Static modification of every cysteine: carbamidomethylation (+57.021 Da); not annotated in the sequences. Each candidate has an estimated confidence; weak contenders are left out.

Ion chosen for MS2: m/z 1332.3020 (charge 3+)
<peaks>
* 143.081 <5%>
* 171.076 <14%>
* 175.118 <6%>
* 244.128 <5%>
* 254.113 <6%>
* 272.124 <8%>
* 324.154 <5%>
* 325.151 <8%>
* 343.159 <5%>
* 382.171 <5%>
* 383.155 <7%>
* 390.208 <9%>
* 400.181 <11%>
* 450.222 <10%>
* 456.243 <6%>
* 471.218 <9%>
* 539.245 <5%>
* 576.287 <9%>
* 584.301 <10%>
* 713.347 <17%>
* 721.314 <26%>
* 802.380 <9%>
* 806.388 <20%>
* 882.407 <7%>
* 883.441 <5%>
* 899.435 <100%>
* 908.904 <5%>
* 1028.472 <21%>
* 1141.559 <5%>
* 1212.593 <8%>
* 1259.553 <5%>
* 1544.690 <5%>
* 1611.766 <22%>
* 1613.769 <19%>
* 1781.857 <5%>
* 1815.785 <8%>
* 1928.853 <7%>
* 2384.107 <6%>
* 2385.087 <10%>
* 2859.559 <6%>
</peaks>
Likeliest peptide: GP(ox)PGPP(ox)GEP(ox)GPDGVDGIDGVIGDIGLP(ox)GTQAIEPPEWSQR, speculative
Precursor neutral mass: 3993.884 Da
Interpreted peaks:
ion	m/z
a2	143.081
b2	171.076
y1	175.118
int. DGV	272.124
int. EPP	324.154
b4	325.151
int. GIDG	343.159
int. P(ox)GPD	383.155
y3	390.208
int. P(ox)GTQ	400.181
y7++	450.222
int. P(ox)GTQA	471.218
int. P(ox)GPDGV	539.245
y4	576.287
int. P(ox)GTQAI	584.301
b8	721.314
y6	802.380
y14++	806.388
y7-NH3	882.407
y7	899.435
y8	1028.472
y9	1141.559
y10	1212.593
b14	1259.553
b17	1544.690
y14	1611.766
y16	1781.857
b20	1815.785
b21	1928.853
b26	2384.107

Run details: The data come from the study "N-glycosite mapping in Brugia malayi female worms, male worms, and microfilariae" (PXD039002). Source species: Brugia malayi. Recorded for this sample: material: whole worms; time: adult male; treatment: PNGase F deglycosylation in 18O water; extract: total tryptic peptides (no enrichment). Proteins were cut into peptides with trypsin. Run on Q Exactive.